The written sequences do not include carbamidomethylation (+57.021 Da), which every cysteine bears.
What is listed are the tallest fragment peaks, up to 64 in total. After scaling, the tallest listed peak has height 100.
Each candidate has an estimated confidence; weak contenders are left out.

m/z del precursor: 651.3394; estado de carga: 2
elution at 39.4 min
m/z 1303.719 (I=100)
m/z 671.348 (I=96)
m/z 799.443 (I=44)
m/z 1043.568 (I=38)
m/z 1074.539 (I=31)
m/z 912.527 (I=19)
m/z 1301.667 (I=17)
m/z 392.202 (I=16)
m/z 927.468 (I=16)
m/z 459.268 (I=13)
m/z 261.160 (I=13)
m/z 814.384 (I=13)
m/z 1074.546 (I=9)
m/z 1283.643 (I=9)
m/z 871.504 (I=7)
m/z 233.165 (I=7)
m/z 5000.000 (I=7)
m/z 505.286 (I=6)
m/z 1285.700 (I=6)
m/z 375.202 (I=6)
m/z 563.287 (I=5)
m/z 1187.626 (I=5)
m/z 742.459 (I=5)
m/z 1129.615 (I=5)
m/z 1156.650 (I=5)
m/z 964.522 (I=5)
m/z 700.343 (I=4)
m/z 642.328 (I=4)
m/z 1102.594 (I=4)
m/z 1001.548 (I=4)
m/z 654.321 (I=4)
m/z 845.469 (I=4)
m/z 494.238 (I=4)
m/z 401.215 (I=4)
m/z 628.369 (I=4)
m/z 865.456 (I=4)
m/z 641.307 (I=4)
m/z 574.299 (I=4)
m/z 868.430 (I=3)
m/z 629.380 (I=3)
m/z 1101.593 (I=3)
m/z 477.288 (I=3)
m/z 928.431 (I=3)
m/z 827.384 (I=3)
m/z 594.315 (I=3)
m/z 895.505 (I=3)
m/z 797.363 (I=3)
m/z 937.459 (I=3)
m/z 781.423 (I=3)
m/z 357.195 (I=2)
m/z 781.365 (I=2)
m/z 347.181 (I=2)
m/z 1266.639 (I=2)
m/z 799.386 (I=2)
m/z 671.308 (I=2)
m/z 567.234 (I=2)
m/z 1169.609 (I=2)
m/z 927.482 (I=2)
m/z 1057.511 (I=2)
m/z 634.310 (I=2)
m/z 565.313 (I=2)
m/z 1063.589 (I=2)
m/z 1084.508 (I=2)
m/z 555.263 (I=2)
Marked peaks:
m/z 1074.54: y8
m/z 1301.67: parent
m/z 927.47: y7
m/z 814.38: y6
m/z 375.20: b3
m/z 563.29: y4
m/z 1187.63: y9
m/z 700.34: y5
m/z 642.33: parent-H2O++
m/z 868.43: b7
m/z 594.32: y9++
m/z 797.36: y6-NH3
m/z 357.20: b3-H2O
m/z 1169.61: y9-H2O
m/z 1057.51: y8-NH3
Ranking:
- NLFINHEWTK (confidence 99%)
Modified residues: none; Error: +6.0 ppm; Matched intensity: 19%; Stretches of unproven order: W8-K10

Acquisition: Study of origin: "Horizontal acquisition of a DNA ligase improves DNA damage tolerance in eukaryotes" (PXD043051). The sample derives from Adineta vaga. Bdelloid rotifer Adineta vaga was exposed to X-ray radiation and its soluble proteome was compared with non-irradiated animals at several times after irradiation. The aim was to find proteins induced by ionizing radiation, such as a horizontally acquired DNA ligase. Experimental condition: material: whole animal soluble protein extract. Proteins were digested with trypsin. Recorded on timsTOF Pro.